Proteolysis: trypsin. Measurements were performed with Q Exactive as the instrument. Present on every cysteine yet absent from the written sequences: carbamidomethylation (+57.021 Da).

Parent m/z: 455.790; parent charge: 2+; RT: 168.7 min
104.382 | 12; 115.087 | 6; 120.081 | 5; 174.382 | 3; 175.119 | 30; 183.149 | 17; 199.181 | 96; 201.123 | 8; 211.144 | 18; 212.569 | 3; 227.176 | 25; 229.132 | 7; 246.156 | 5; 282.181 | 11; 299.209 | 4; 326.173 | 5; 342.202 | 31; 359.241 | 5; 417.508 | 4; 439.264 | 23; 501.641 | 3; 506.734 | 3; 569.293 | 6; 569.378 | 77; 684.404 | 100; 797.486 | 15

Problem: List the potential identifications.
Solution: LLDLPLAR [99%]

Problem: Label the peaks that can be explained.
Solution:
y6 684.40
a2 199.18
y5 569.38
b3 342.20
y1 175.12
b2 227.18
y4-17 439.26
int(LP) 211.14
int(LP-28) 183.15
y7 797.49
int(PLA) 282.18
y2-17 229.13
int(DLP) 326.17
y2 246.16
y3 359.24

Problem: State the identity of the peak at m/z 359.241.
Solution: m/z 359.241 is due to y3, that is, the last 3 residues (LAR), charge 1+.

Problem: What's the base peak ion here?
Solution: Peak m/z 684.404 -> y6: the last 6 residues (DLPLAR), charge 1+.